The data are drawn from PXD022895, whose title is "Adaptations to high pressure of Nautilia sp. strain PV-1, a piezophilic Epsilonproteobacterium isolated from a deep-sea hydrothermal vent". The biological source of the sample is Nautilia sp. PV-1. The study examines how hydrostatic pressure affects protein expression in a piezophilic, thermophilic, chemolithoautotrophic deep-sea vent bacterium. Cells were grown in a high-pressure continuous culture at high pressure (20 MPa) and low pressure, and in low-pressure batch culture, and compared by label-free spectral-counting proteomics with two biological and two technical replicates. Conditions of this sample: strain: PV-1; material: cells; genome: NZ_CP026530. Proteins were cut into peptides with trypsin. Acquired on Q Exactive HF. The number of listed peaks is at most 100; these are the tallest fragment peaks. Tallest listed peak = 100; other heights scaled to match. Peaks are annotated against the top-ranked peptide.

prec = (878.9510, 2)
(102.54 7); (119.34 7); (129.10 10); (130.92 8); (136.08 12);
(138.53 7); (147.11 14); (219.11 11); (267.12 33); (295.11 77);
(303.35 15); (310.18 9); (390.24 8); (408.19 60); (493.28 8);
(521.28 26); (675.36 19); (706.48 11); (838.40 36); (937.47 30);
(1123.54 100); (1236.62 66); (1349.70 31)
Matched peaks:
mz,ion
147.11,y1 +K
310.18,y2 +Y
838.40,y7
937.47,y8 +V
1123.54,y10 +GE
1236.62,y11 +L
1349.70,y12 +L
675.36,y12++
295.11,b2 +YM
408.19,b3 +I
521.28,b4 +L
129.10,y1-H2O
267.12,a2
493.28,a4
136.08,immonium Y
Candidate sequences:
* YMILLGEVGGREEYK [99%]
Modified residues: none | Error: +0.5 ppm | Intensity explained: 88% | Cleavages seen: 8 of 14 | Residues whose order the peaks leave open: Y1-M2, G6-E7, G9-E13